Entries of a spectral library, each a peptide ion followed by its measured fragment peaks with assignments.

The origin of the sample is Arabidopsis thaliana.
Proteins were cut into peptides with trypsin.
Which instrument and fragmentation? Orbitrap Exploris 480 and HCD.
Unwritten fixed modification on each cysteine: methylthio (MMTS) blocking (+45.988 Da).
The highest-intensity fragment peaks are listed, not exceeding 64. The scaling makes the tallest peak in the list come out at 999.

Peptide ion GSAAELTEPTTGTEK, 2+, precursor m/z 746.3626
- m/z 733.374 (I 999) y7
- m/z 963.467 (I 691) y9
- m/z 227.303 (I 399)
- m/z 198.088 (I 364) b3-18
- m/z 1076.548 (I 361) y10
- m/z 227.287 (I 294)
- m/z 1205.591 (I 203) y11
- m/z 862.421 (I 202) y8
- m/z 129.103 (I 193) y1-18
- m/z 287.136 (I 184) b4
- m/z 147.113 (I 178) y1
- m/z 216.099 (I 147) b3
- m/z 535.275 (I 140) y5
- m/z 1031.469 (I 135)
- m/z 1276.630 (I 121) y12
- m/z 201.088 (I 119) int AE
- m/z 358.162 (I 116)
- m/z 728.386 (I 113)
- m/z 218.151 (I 111)
- m/z 587.268 (I 111) int PTTGTE
- m/z 844.411 (I 102) y8-18
- m/z 398.168 (I 102) b5-18
- m/z 276.156 (I 98) y2
- m/z 416.179 (I 87) b5
- m/z 341.146 (I 85)
- m/z 600.244 (I 82)
- m/z 1273.586 (I 81)
- m/z 371.156 (I 80)
- m/z 484.242 (I 77)
- m/z 227.104 (I 76) int EP
- m/z 153.067 (I 75)
- m/z 945.460 (I 72) y9-18
- m/z 130.087 (I 70) y1-17
- m/z 737.362 (I 69) precursor-18^2
- m/z 282.111 (I 68)
- m/z 388.185 (I 68) a5
- m/z 630.322 (I 67)
- m/z 145.061 (I 66) b2
- m/z 471.249 (I 66)
- m/z 1396.770 (I 66)
- m/z 327.130 (I 66)
- m/z 434.228 (I 64) y4
- m/z 636.317 (I 64) y6
- m/z 820.588 (I 64)
- m/z 661.805 (I 61)
- m/z 201.124 (I 61)
- m/z 453.175 (I 60)
- m/z 521.399 (I 60)
- m/z 1176.026 (I 57)
- m/z 243.136 (I 57) int EL
- m/z 870.631 (I 57)
- m/z 386.526 (I 54)
- m/z 269.126 (I 54) b4-18
- m/z 314.171 (I 53) int AEL
- m/z 1440.250 (I 53)
- m/z 1145.555 (I 53)
- m/z 630.708 (I 50)
- m/z 571.628 (I 50)
- m/z 335.776 (I 49)
- m/z 499.218 (I 49)
- m/z 167.155 (I 47)
- m/z 262.013 (I 46)
Assignment confidence: 0.99

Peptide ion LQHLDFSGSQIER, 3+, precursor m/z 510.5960
- m/z 120.081 (I 999) immonium F
- m/z 689.359 (I 836) y6
- m/z 417.246 (I 809) y3
- m/z 304.163 (I 542) y2
- m/z 545.305 (I 487) y4
- m/z 175.119 (I 463) y1
- m/z 607.321 (I 393) b5
- m/z 632.338 (I 384) y5
- m/z 776.391 (I 333) y7
- m/z 528.278 (I 313) y4-17
- m/z 379.210 (I 307) b3
- m/z 366.178 (I 256) int HLD
- m/z 754.388 (I 227) b6
- m/z 264.151 (I 181) y4-18^2
- m/z 363.701 (I 169)
- m/z 145.061 (I 132) int SG
- m/z 251.151 (I 131) int HL
- m/z 235.108 (I 119) int FS
- m/z 758.381 (I 119) y7-18
- m/z 477.210 (I 111)
- m/z 671.349 (I 110) y6-18
- m/z 227.296 (I 108)
- m/z 223.156 (I 103) int HL-28
- m/z 492.293 (I 98) b4
- m/z 131.118 (I 94)
- m/z 527.295 (I 93) y4-18
- m/z 216.098 (I 89) int SQ
- m/z 672.336 (I 86) y6-17
- m/z 287.136 (I 84) y2-17
- m/z 733.364 (I 83)
- m/z 726.394 (I 82) a6
- m/z 336.178 (I 81) y6-18^2
- m/z 898.445 (I 79) b8
- m/z 249.099 (I 77)
- m/z 284.640 (I 74)
- m/z 348.167 (I 72)
- m/z 641.307 (I 70)
- m/z 242.151 (I 70) b2
- m/z 1020.473 (I 67) y9-18
- m/z 197.129 (I 62)
- m/z 841.424 (I 60) b7
- m/z 494.237 (I 59) int QHLD
- m/z 967.458 (I 58) b9-18
- m/z 225.124 (I 57) b2-17
- m/z 269.126 (I 55)
- m/z 308.158 (I 54) y5-17^2
- m/z 476.226 (I 54)
- m/z 266.125 (I 53) int QH
- m/z 355.187 (I 53)
- m/z 880.435 (I 51) b8-18
- m/z 327.664 (I 50)
- m/z 589.307 (I 49) b5-18
- m/z 299.154 (I 49)
- m/z 649.330 (I 49)
- m/z 421.217 (I 48) b7^2
- m/z 597.297 (I 48)
- m/z 127.051 (I 47) int SG-18
- m/z 407.207 (I 45)
- m/z 694.356 (I 45)
- m/z 398.704 (I 43)
- m/z 923.464 (I 42) y8
- m/z 371.182 (I 41)
- m/z 255.110 (I 40)
- m/z 1038.488 (I 40) y9
Assignment confidence: 0.99

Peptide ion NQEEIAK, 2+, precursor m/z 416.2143
- m/z 218.151 (I 999) y2
- m/z 147.113 (I 779) y1
- m/z 589.321 (I 681) y5
- m/z 460.278 (I 599) y4
- m/z 132.077 (I 531)
- m/z 129.103 (I 515) y1-18
- m/z 130.087 (I 376) y1-17
- m/z 331.235 (I 370) y3
- m/z 398.697 (I 354)
- m/z 369.670 (I 334)
- m/z 296.089 (I 324)
- m/z 442.267 (I 300) y4-18
- m/z 399.190 (I 281)
- m/z 226.083 (I 279) b2-17
- m/z 350.189 (I 234) y6-18^2
- m/z 243.110 (I 190) b2
- m/z 209.056 (I 183)
- m/z 700.352 (I 183) y6-17
- m/z 466.158 (I 175)
- m/z 338.099 (I 160)
- m/z 259.093 (I 158) int EE
- m/z 571.312 (I 157) y5-18
- m/z 272.172 (I 143)
- m/z 167.046 (I 133)
- m/z 200.140 (I 124) y2-18
- m/z 175.120 (I 118)
- m/z 321.072 (I 117)
- m/z 378.183 (I 111)
- m/z 727.364 (I 106)
- m/z 717.381 (I 94) y6
- m/z 369.178 (I 87)
- m/z 279.062 (I 82)
- m/z 390.675 (I 82)
- m/z 293.078 (I 80)
- m/z 184.072 (I 80)
- m/z 227.302 (I 79)
- m/z 241.083 (I 76) int EE-18
- m/z 354.167 (I 67) int EEI-18
- m/z 467.146 (I 64)
- m/z 493.193 (I 60)
- m/z 390.184 (I 59)
- m/z 370.126 (I 57)
- m/z 181.061 (I 56)
- m/z 521.189 (I 52)
- m/z 247.072 (I 51)
- m/z 580.227 (I 49)
- m/z 143.118 (I 49)
- m/z 501.197 (I 49) b4
- m/z 350.682 (I 48) y6-17^2
- m/z 372.152 (I 47) b3
- m/z 579.243 (I 45)
- m/z 372.178 (I 45) int EEI
- m/z 572.301 (I 44)
- m/z 389.692 (I 43)
- m/z 310.104 (I 42)
- m/z 215.140 (I 42)
- m/z 297.073 (I 42)
- m/z 360.173 (I 41)
- m/z 355.126 (I 40) b3-17
- m/z 397.136 (I 40)
- m/z 198.088 (I 39)
- m/z 159.077 (I 39)
- m/z 425.130 (I 38)
- m/z 337.116 (I 38)
Assignment confidence: 0.99

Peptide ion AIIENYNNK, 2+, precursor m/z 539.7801
- m/z 157.134 (I 999) a2
- m/z 781.350 (I 461) y6
- m/z 894.434 (I 449) y7
- m/z 185.129 (I 385) b2
- m/z 652.307 (I 259) y5
- m/z 375.199 (I 148) y3
- m/z 129.103 (I 142) y1-18
- m/z 227.296 (I 140)
- m/z 120.081 (I 127)
- m/z 215.140 (I 125) int IE-28
- m/z 252.135 (I 117)
- m/z 261.157 (I 102) y2
- m/z 243.134 (I 86) int IE
- m/z 136.076 (I 80) immonium Y
- m/z 763.337 (I 80) y6-18
- m/z 199.181 (I 70) int II-28
- m/z 147.113 (I 64) y1
- m/z 764.328 (I 62) y6-17
- m/z 877.410 (I 60) y7-17
- m/z 278.114 (I 58) int NY
- m/z 772.321 (I 57)
- m/z 175.120 (I 54)
- m/z 357.179 (I 48) int IEN
- m/z 635.283 (I 45) y5-17
- m/z 392.158 (I 39) int NYN
- m/z 298.215 (I 39) b3
- m/z 358.174 (I 39) y3-17
- m/z 226.119 (I 37)
- m/z 792.321 (I 37)
- m/z 391.161 (I 36)
- m/z 244.130 (I 36) y2-17
- m/z 250.120 (I 34) int NY-28
- m/z 341.146 (I 32)
- m/z 701.394 (I 32)
- m/z 343.209 (I 32)
- m/z 207.113 (I 31)
- m/z 217.083 (I 31)
- m/z 321.156 (I 30)
- m/z 389.148 (I 30)
- m/z 492.247 (I 30)
- m/z 130.087 (I 29) y1-17
- m/z 339.168 (I 28) int IEN-18
- m/z 862.449 (I 27)
- m/z 490.277 (I 27)
- m/z 521.238 (I 26) y4-17
- m/z 173.129 (I 25)
- m/z 189.088 (I 25)
- m/z 523.302 (I 24)
- m/z 244.094 (I 24) int EN
- m/z 229.094 (I 24) int NN
- m/z 227.176 (I 24) int II
- m/z 733.398 (I 22)
- m/z 375.226 (I 22)
- m/z 426.199 (I 20)
- m/z 323.136 (I 20)
- m/z 600.351 (I 19)
- m/z 159.077 (I 19)
- m/z 233.093 (I 19)
- m/z 919.403 (I 19)
- m/z 494.709 (I 19)
- m/z 575.303 (I 17)
- m/z 860.387 (I 17)
- m/z 434.358 (I 17)
- m/z 569.257 (I 17)
Assignment confidence: 0.99

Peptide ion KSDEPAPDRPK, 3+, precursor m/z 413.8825
- m/z 612.348 (I 999) y5
- m/z 460.205 (I 760) b4
- m/z 306.678 (I 323) y5^2
- m/z 515.295 (I 159) y4
- m/z 484.253 (I 118)
- m/z 129.103 (I 117) y1-18
- m/z 443.176 (I 105) b4-17
- m/z 442.195 (I 104) b4-18
- m/z 369.189 (I 97) int PDR
- m/z 136.076 (I 89)
- m/z 520.249 (I 83)
- m/z 400.268 (I 78) y3
- m/z 683.384 (I 68) y6
- m/z 595.322 (I 64) y5-17
- m/z 557.258 (I 46) b5
- m/z 628.295 (I 44) b6
- m/z 780.440 (I 35) y7
- m/z 279.133 (I 31) b5^2
- m/z 331.162 (I 31) b3
- m/z 390.723 (I 31) y7^2
- m/z 600.301 (I 31) a6
- m/z 463.228 (I 30)
- m/z 227.303 (I 29)
- m/z 397.173 (I 29)
- m/z 141.103 (I 27) int PA-28
- m/z 169.097 (I 27) int PA
- m/z 432.211 (I 26) a4
- m/z 244.166 (I 25) y2
- m/z 216.609 (I 24)
- m/z 147.113 (I 24) y1
- m/z 203.067 (I 23) int SD
- m/z 230.606 (I 21) b4^2
- m/z 599.424 (I 21)
- m/z 313.151 (I 20) b3-18
- m/z 594.338 (I 20) y5-18
- m/z 424.184 (I 20)
- m/z 327.167 (I 20)
- m/z 471.330 (I 20)
- m/z 272.173 (I 19)
- m/z 227.287 (I 19)
- m/z 199.181 (I 18)
- m/z 175.119 (I 17)
- m/z 285.157 (I 17)
- m/z 297.673 (I 17) y5-18^2
- m/z 314.137 (I 16) b3-17
- m/z 498.266 (I 16) y4-17
- m/z 332.111 (I 16) int SDE
- m/z 387.199 (I 16)
- m/z 446.239 (I 15) y8-18^2
- m/z 255.109 (I 15)
- m/z 213.088 (I 14) int PD
- m/z 195.113 (I 13)
- m/z 688.383 (I 11)
- m/z 245.077 (I 11) int DE
- m/z 198.124 (I 11) b2-18
- m/z 300.131 (I 11)
- m/z 352.163 (I 11)
- m/z 227.103 (I 10) int EP
- m/z 683.315 (I 10)
- m/z 383.240 (I 10) y3-17
Assignment confidence: 0.99